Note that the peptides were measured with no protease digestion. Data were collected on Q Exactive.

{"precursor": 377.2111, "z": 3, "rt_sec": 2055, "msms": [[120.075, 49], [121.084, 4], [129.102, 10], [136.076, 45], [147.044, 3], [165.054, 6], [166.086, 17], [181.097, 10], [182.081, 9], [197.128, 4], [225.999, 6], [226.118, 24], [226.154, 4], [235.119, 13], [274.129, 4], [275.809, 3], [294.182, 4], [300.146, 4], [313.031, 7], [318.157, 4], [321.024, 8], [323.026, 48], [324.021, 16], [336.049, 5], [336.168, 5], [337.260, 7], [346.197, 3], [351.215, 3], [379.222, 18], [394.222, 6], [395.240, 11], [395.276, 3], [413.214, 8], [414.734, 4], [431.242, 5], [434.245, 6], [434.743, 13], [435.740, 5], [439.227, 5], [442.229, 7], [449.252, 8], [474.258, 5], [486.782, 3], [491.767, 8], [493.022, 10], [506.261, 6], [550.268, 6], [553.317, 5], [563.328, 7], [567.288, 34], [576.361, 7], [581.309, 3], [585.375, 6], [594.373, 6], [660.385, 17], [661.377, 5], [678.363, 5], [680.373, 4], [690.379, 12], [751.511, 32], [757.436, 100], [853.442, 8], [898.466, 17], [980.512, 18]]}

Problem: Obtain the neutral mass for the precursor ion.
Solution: Taking the proton mass 1.00728 off the m/z and then multiplying by 3 gives 1128.611 Da.

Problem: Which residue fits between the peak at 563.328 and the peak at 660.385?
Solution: The gap is 97.057, which matches proline (P), residue mass 97.053.

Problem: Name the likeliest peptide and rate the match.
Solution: FPQPPRPKY
Estimated confidence: 99%

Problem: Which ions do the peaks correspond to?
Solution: y1 182.081 | y4 563.328 | y5 660.385 | y6 757.436 | y6^2+ 379.222 | y8^2+ 491.767 | b5 567.288 | y7-17^2+ 434.743 | b5-17 550.268 | int PPR 351.215 | int PPRPK 576.361 | Imm-Y 136.076

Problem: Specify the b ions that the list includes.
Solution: b5.

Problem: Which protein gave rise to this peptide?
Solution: Zinc finger protein 366 (ZNF366, Q8N895), residues 116 to 124.

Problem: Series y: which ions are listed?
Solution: y1, y4, y5, y6 and y8.